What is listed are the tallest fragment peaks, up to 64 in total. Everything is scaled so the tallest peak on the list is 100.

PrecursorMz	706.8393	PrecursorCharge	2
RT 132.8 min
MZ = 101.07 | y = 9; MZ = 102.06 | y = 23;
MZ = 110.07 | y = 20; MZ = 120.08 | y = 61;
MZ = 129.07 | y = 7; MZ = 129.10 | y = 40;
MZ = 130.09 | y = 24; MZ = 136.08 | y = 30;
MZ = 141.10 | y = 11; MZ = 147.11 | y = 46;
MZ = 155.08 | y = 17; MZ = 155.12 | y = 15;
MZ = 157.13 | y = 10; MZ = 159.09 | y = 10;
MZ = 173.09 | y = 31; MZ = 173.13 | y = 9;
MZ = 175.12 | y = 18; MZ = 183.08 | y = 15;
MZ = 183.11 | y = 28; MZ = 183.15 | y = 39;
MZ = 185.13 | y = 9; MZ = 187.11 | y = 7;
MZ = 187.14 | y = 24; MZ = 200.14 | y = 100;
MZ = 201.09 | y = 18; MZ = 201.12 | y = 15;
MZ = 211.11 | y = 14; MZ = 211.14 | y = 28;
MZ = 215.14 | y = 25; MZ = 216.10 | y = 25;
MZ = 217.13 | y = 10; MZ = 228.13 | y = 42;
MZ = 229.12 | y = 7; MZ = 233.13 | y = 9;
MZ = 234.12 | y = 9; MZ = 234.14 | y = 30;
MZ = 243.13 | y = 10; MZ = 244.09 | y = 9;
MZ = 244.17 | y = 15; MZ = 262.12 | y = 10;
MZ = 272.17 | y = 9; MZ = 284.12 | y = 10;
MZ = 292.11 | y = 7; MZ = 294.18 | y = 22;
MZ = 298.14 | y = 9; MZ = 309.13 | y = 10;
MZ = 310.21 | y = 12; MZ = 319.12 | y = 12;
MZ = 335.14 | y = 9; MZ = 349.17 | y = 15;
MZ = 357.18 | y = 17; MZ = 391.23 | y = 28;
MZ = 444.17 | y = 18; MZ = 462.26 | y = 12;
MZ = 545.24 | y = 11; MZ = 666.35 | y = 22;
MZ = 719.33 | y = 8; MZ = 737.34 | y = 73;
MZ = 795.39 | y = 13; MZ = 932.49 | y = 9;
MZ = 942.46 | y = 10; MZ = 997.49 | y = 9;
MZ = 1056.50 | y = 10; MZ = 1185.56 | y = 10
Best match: NLENFEGFLDSK
Confidence: 0.99
Mods: none; Theoretical neutral mass: 1411.6620 Da; Explained intensity: 39%; Cleavages seen: 9 of 11; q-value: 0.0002; Protein match: KAP NTPase domain-containing protein (kdin-1, A0A061AD72); Taxon: Caenorhabditis elegans; Order not shown by the fragments: N1-L2, G7-F8
Fragment matches:
a(2) 200.14
immonium F 120.08
y(1) 147.11
b(2) 228.13
y(1)-H2O 129.10
y(2) 234.14
y(1)-NH3 130.09
immonium E 102.06
y(6) 666.35
b(3) 357.18
y(3) 349.17
b(2)-NH3 211.11
y(7) 795.39
y(4) 462.26
y(9) 1056.50
y(10) 1185.56
y(8) 942.46

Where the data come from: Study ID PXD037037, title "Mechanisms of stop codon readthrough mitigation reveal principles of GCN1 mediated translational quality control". The study covers Caenorhabditis elegans and Homo sapiens. The study examines how metazoan cells clear proteins made by stop codon readthrough into the 3′UTR, involving the BAG6 chaperone complex and the ribosome collision sensor GCN1. Proteomics covers affinity pull-downs (GFP-Trap interactome and mRNA pull-down of a YFP reporter) from C. elegans and samples from human HEK293 cells. Enzyme: trypsin. Fragmentation was carried out by HCD, with Q Exactive HF as the instrument.